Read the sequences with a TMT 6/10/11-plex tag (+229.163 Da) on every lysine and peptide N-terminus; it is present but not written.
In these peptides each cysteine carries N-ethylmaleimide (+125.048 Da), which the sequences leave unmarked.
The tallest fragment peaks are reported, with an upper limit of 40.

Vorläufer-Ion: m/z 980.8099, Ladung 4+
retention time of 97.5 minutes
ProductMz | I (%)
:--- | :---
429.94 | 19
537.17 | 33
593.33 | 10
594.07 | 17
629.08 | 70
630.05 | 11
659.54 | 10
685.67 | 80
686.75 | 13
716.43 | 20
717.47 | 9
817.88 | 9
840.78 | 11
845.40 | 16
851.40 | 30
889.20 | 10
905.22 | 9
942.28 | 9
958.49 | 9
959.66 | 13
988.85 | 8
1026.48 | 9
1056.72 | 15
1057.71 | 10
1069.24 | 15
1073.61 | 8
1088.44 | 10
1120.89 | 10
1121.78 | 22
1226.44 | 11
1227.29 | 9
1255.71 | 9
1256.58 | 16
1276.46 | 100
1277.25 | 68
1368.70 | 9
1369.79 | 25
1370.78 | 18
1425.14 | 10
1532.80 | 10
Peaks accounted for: {"y4": 659.54, "y5 +G": 716.43, "y6 +E": 845.40, "y7 +I": 958.49, "y8 +D": 1073.61, "y16++": 1056.72, "y20++": 1276.46, "y20+++": 851.40, "y21+++ +L": 889.20, "y22++ +A": 1368.70, "y23++ +L": 1425.14, "y24+++ +D": 988.85, "b4++": 429.94, "b7++ +VDL": 593.33, "b8 +A": 1256.58, "b8++": 629.08, "b9 +L": 1369.79, "b12++ +PNV": 840.78, "b13++ +E": 905.22, "b17++": 1226.44, "b17+++": 817.88, "b24+++": 1069.24, "b6++ or y8++": 537.17, "b9++ or y15+++": 685.67, "y5 isotope": 717.47, "b9 isotope": 1370.78}
Candidates:
* VKGDVDLALPNVEGDLKGPEIDIEGPEGK, 99%
Chemical formula: C163[13C]16H295N37[15N]4O55
Monoisotopic mass: 3919.1965 Da
Bond coverage: 14 of 28
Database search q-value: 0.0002
Protein's organism: Mus musculus
Observed mass: 3919.210 Da
Stretches of unproven order: V1-D4, P10-V12, G14-K17, G18-I21, P26-K29

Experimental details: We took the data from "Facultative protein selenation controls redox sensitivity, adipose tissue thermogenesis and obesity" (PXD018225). Species of origin: Mus musculus. Digestion enzyme: trypsin. Tandem mass spectra were obtained on LTQ Orbitrap Velos by means of CID fragmentation. Fragment masses are of low resolution, good to about 0.5 m/z.